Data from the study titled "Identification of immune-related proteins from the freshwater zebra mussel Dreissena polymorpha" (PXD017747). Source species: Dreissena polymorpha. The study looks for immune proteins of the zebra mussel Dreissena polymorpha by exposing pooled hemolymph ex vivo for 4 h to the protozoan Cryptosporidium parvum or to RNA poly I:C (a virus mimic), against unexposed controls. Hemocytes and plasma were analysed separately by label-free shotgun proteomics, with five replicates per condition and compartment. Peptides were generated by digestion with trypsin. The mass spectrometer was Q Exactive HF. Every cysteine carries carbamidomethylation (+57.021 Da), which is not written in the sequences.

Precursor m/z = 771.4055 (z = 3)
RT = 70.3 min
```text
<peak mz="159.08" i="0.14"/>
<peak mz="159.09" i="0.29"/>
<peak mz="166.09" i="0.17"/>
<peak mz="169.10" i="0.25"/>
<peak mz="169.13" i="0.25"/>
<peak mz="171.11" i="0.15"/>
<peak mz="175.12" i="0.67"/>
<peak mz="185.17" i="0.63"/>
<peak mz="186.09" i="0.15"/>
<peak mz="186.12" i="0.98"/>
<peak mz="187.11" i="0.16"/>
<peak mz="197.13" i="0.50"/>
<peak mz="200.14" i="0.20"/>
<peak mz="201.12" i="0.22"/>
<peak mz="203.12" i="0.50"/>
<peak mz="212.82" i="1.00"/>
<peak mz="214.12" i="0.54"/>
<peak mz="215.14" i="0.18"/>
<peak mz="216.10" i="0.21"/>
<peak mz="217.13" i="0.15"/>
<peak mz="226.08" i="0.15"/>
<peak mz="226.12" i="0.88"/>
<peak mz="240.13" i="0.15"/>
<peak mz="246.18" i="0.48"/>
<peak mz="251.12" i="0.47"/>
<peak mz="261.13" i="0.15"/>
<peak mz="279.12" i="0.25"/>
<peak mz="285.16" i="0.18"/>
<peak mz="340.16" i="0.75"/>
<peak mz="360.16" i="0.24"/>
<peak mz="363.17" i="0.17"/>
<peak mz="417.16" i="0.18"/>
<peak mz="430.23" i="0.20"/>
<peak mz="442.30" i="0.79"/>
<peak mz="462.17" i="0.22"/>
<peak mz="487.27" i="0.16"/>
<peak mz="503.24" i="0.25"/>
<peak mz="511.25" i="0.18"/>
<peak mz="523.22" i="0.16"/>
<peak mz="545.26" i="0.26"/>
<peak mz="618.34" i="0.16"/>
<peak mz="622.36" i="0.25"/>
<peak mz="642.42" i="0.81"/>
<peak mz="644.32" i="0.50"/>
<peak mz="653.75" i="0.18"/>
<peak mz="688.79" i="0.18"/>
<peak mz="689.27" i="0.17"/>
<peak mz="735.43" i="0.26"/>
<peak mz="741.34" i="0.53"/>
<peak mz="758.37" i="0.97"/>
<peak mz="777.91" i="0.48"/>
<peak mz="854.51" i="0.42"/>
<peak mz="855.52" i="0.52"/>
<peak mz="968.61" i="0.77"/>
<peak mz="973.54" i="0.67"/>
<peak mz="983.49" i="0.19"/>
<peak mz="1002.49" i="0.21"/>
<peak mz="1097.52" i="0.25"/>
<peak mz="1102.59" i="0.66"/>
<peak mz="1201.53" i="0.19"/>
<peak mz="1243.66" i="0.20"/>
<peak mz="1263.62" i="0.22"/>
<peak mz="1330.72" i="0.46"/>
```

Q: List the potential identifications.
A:
1) KSDVDVNPQNIETHLSQFIK | probable

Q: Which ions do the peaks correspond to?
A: b7+ = 758.37 | int NPQ = 340.16 | y8+ = 973.54 | y9+ = 1102.59 | b7-NH3+ = 741.34 | b6+ = 644.32 | y13++ = 777.91 | b5+ = 545.26 | y6+ = 735.43 | b10+ = 1097.52 | y5+ = 622.36 | b4+ = 430.23 | b9+ = 983.49 | int SDVD = 417.16 | b3++ = 166.09 | int SQF = 363.17 | y8++ = 487.27

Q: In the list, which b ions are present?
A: b3, b4, b5, b6, b7, b9 and b10.